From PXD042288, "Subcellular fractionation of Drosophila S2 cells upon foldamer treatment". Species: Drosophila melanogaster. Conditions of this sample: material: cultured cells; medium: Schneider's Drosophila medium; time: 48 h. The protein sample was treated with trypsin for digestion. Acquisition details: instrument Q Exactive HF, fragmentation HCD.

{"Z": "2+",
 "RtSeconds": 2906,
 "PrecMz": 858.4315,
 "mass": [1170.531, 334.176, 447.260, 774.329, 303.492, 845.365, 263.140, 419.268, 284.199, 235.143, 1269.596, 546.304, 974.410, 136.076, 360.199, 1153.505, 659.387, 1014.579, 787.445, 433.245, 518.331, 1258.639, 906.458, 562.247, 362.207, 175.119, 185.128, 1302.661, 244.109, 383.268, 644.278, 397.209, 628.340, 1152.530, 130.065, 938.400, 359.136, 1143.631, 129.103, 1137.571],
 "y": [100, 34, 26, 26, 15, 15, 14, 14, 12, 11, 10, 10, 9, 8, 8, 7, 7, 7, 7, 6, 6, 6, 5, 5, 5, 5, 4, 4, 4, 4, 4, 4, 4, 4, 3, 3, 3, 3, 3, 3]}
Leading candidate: YVALVPVEAPDNGEDK, confident, 99%
Elemental formula: C76H118N18O27
Theoretical neutral mass: 1714.8414 Da
Precursor error: +4.1 ppm
Source protein: ATP-dependent DNA helicase 2 subunit 1 (Irbp, Q23976)
Protein's organism: Drosophila melanogaster
Stretches of unproven order: Y1-V2, P6-V7, P10-D11, N12-K16
Peak identities: 562.247 = y5, 774.329 = y7, 845.365 = y8, 974.410 = y9, 1170.531 = y11, 1269.596 = y12, 263.140 = b2, 334.176 = b3, 447.260 = b4, 129.103 = y1-18, 1152.530 = y11-18, 1153.505 = y11-17, 235.143 = a2, 419.268 = a4, 185.128 = int(AL), 284.199 = int(VAL), 383.268 = int(VALV), 397.209 = int(PVEA), 136.076 = imm(Y)